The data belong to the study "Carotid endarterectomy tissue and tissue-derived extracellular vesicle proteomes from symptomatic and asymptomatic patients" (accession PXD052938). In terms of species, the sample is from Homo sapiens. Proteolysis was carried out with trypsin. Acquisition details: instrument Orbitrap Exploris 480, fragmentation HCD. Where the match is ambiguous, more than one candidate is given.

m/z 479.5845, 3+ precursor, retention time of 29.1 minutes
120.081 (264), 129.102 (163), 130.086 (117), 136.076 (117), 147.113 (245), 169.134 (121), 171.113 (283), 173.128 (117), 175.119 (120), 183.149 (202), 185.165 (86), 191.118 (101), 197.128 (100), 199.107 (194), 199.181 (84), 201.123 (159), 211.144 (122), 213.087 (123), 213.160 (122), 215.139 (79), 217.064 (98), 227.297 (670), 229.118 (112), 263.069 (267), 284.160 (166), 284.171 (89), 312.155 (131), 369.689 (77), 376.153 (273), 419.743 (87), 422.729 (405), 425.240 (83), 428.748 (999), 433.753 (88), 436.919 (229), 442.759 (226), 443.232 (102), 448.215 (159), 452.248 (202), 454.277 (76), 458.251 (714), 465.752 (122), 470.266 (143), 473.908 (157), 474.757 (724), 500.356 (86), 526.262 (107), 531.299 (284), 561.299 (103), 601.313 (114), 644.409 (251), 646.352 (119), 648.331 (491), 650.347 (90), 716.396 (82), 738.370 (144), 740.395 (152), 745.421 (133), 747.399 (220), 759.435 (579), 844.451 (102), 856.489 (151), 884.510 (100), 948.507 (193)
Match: M[+15.9949]DLLPLHM[+15.9949]GLHK
Assignment confidence: near certain
Other possibilities: none close
Modified residues: oxidation on M1 and oxidation on M8; Mass error: +0.1 ppm; Bonds covered: 8 of 11; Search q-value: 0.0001; Source protein: Protein-glutamine gamma-glutamyltransferase 2 (TGM2, P21980); Protein's organism: Homo sapiens; Neutral mass: 1435.732 Da
Annotated peaks:
120.081 264 none
129.102 163 y1-H2O
130.086 117 y1-NH3
136.076 117 none
147.113 245 y1
169.134 121 none
171.113 283 none
173.128 117 none
175.119 120 none
183.149 202 none
185.165 86 none
191.118 101 none
197.128 100 none
199.107 194 none
199.181 84 none
201.123 159 none
211.144 122 none
213.087 123 none
213.160 122 none
215.139 79 none
217.064 98 none
227.297 670 none
229.118 112 none
263.069 267 b2
284.160 166 none
284.171 89 y2
312.155 131 b3-CH4SO
369.689 77 y6++
376.153 273 b3
419.743 87 none
422.729 405 none
425.240 83 b4-CH4SO
428.748 999 none
433.753 88 none
436.919 229 none
442.759 226 y8-CH4SO++
443.232 102 none
448.215 159 none
452.248 202 none
454.277 76 y4
458.251 714 p-CH4SO+++
465.752 122 none
470.266 143 none
473.908 157 p-NH3+++
474.757 724 y8++
500.356 86 none
526.262 107 none
531.299 284 y9++
561.299 103 none
601.313 114 y5
644.409 251 none
646.352 119 none
648.331 491 none
650.347 90 none
716.396 82 none
738.370 144 y6
740.395 152 none
745.421 133 none
747.399 220 none
759.435 579 none
844.451 102 none
856.489 151 none
884.510 100 y8-CH4SO
948.507 193 y8
Likely also present: TPDGSLLVR, charge 2, m/z 479.27; its peaks: y1 = 175.119; b2 = 199.107; y4 = 500.356; y6 = 644.409; y7 = 759.435; y8 = 856.489